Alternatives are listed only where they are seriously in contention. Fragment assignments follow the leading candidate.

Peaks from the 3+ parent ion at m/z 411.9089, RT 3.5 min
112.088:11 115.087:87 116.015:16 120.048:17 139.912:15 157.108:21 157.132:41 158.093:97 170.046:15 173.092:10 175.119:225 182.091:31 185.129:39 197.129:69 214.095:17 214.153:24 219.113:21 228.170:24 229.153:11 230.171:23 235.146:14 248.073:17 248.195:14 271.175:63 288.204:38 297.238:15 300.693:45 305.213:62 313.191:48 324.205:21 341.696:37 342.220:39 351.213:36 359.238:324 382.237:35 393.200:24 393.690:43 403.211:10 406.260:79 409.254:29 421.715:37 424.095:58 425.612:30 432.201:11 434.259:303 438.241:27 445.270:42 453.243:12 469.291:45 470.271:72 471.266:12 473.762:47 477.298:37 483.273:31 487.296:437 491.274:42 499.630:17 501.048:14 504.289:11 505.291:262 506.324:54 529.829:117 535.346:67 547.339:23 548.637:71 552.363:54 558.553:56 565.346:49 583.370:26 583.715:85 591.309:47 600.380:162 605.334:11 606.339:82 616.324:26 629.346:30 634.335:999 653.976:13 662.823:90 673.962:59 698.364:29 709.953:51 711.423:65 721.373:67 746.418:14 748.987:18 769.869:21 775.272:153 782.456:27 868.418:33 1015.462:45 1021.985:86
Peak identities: y1 175.119 | y2 288.204 | y3 359.238 | y4 487.296 | y5 600.380 | y5^2 300.693 | b1 434.259 | b3 634.335 | y1-H2O 157.108 | y1-NH3 158.093 | y2-NH3 271.175 | y4-NH3 470.271 | y7-H2O 782.456 | b3-H2O 616.324 | a1 406.260 | a3 606.339 | int(AL-CO) 157.132 | int(AL) 185.129 | imm(R-NH3) 112.088 | intact tag 305.213
Leading candidate: (+304.21)-EEALQAIR, probability 70% or none of these, probability 30%

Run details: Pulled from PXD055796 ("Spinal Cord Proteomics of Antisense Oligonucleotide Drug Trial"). The sample analysed here came from Homo sapiens. Conditions of this sample: run type: fraction series; material: spinal cord tissue; extract: high-pH reversed-phase peptide fraction; fraction: 49. The enzyme used for digestion was trypsin. These are HCD spectra acquired on Orbitrap Astral.